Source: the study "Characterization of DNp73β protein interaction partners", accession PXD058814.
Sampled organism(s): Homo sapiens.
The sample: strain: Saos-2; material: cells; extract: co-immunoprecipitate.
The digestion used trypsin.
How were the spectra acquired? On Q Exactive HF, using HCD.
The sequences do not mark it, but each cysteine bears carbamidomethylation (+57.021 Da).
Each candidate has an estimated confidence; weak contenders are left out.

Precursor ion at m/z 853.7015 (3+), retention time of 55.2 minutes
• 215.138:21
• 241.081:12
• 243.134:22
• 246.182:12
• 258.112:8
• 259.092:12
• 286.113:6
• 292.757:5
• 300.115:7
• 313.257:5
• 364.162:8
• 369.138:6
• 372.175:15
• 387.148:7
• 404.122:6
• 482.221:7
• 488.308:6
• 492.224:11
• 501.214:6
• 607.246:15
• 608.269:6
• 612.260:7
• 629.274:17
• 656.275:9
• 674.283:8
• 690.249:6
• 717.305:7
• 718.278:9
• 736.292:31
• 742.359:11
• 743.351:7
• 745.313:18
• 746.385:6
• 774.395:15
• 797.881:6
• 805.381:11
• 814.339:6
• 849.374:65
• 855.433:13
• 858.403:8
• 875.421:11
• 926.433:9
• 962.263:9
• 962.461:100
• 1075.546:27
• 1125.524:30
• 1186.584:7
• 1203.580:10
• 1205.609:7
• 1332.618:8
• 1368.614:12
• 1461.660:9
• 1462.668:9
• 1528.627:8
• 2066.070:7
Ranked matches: {"PSDCTLASAQCNEYSEEEELVK": "99%"}
Modifications: only the fixed ones; Formula: C104H163N27O44S2; Calculated mass: 2558.0789 Da; Precursor mass error: +1.5 ppm; Bonds covered: 11 of 21; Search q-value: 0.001; Protein: ATP-dependent RNA helicase DHX30 (DHX30, Q7L2E3); Neutral mass: 2558.083 Da; Order taken from the database: P1-D3, C4-L6, S8-Q10, N12-E13, E19-L20, V21-K22
Annotated peaks:
• 215.138:21 "unassigned"
• 241.081:12 "unassigned"
• 243.134:22 "unassigned"
• 246.182:12 "y2"
• 258.112:8 "unassigned"
• 259.092:12 "unassigned"
• 286.113:6 "unassigned"
• 292.757:5 "unassigned"
• 300.115:7 "b3"
• 313.257:5 "unassigned"
• 364.162:8 "unassigned"
• 369.138:6 "unassigned"
• 372.175:15 "int. EEL"
• 387.148:7 "unassigned"
• 404.122:6 "int. CNE"
• 482.221:7 "unassigned"
• 488.308:6 "y4"
• 492.224:11 "unassigned"
• 501.214:6 "int. EEEL"
• 607.246:15 "unassigned"
• 608.269:6 "unassigned"
• 612.260:7 "unassigned"
• 629.274:17 "unassigned"
• 656.275:9 "b6-H2O"
• 674.283:8 "b6"
• 690.249:6 "unassigned"
• 717.305:7 "unassigned"
• 718.278:9 "unassigned"
• 736.292:31 "unassigned"
• 742.359:11 "unassigned"
• 743.351:7 "unassigned"
• 745.313:18 "b7"
• 746.385:6 "y6"
• 774.395:15 "unassigned"
• 797.881:6 "unassigned"
• 805.381:11 "unassigned"
• 814.339:6 "b8-H2O"
• 849.374:65 "unassigned"
• 855.433:13 "unassigned"
• 858.403:8 "y7-NH3"
• 875.421:11 "y7"
• 926.433:9 "unassigned"
• 962.263:9 "unassigned"
• 962.461:100 "y8"
• 1075.546:27 "unassigned"
• 1125.524:30 "y9"
• 1186.584:7 "unassigned"
• 1203.580:10 "unassigned"
• 1205.609:7 "unassigned"
• 1332.618:8 "unassigned"
• 1368.614:12 "y11"
• 1461.660:9 "unassigned"
• 1462.668:9 "unassigned"
• 1528.627:8 "y12"
• 2066.070:7 "unassigned"